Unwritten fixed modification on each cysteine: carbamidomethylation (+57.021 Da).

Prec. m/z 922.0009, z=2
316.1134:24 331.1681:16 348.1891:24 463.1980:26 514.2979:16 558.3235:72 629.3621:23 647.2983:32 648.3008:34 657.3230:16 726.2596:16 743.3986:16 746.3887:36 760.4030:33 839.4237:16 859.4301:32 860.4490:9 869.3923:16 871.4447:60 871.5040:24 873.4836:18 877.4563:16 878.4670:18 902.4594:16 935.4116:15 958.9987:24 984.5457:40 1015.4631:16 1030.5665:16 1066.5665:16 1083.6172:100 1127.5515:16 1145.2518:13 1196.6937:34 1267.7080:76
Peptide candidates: {"FDEALALVLQNAPINSK": 0.90}
Molecular formula: C83H135N21O26
Precursor mass error: -0.8 ppm
Intensity explained: 37%
Backbone bonds with an ion: 7 of 16
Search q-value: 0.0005
Explained peaks: 316.11 is DEA internal; 348.19 is y3; 558.32 is y5; 629.36 is y6; 647.30 is b6; 743.40 is y7; 984.55 is y9; 1083.62 is y10; 1196.69 is y11

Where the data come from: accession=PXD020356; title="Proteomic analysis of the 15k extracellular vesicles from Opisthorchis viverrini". Sample species: Opisthorchis viverrini. Sample details: material: extracellular vesicles pelleting at 15,000 g (microvesicles); extract: EV cargo (luminal) proteins. Digestion of the proteins employed trypsin. Tandem mass spectra were obtained on TripleTOF 6600.